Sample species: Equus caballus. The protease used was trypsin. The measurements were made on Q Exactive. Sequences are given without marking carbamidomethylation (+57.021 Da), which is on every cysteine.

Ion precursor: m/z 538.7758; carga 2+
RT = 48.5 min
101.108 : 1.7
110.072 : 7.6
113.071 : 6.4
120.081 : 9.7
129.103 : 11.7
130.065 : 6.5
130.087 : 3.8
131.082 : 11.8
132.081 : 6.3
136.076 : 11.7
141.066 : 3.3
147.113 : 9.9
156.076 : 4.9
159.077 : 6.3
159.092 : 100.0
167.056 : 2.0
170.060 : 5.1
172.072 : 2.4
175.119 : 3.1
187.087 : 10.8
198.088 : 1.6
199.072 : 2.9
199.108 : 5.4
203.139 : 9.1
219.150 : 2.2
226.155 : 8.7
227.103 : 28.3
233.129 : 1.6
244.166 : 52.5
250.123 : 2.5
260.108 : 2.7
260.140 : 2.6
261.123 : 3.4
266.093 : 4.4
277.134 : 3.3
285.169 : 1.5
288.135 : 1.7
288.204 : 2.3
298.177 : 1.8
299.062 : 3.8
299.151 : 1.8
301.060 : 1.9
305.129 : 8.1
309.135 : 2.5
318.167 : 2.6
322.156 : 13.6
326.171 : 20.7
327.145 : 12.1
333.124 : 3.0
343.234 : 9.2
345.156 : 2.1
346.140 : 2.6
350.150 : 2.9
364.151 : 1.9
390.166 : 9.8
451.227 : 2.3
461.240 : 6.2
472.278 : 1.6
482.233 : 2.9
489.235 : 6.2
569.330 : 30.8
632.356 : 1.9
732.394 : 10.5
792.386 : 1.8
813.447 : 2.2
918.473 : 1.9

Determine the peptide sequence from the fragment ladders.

The precursor at m/z 538.7758, charge 2+, has a neutral mass of 1075.537 Da.

y ions: C-terminus first, starting mass water plus a proton (19.018):
y1 147.113: +128.095 = K
y2 244.166: +97.053 = P
y3 343.234: +99.068 = V
y4 472.278: +129.044 = E
y5 569.330: +97.052 = P
y6 732.394: +163.064 = Y
y7 918.473: +186.079 = W
Gap from the last y ion to MH+: 158.07 = a mass that would fit A + S, or G + T

b ions, from the N-terminus, starting at a proton (1.007):
b2 159.077: +158.070 = a mass that would fit A + S, or G + T
b3 345.156: +186.079 = W

Reading, N- to C-terminus: [158.070 Da]WYPEVPK (unresolved stretches are given as masses).

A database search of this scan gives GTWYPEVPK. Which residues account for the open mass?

158.070 = GT (calculated 158.069)
Whole peptide: calculated 1075.534 Da, measured 1075.537.

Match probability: 99%
Assignments:
101.11 immonium K
129.10 y1-H2O
130.09 y1-NH3
131.08 a2
136.08 immonium Y
141.07 b2-H2O
147.11 y1
159.08 b2
159.09 immonium W
199.11 int PE-CO
226.16 y2-H2O
227.10 int PE
233.13 int YP-CO
244.17 y2
260.14 int TW-CO
261.12 int YP
285.17 y5 2+
288.14 int TW
322.16 int WY-CO
326.17 int PEV
327.15 b3-H2O
343.23 y3
345.16 b3
350.15 int WY
390.17 int YPE
451.23 y7-NH3 2+
472.28 y4
489.24 int YPEV
569.33 y5
732.39 y6
918.47 y7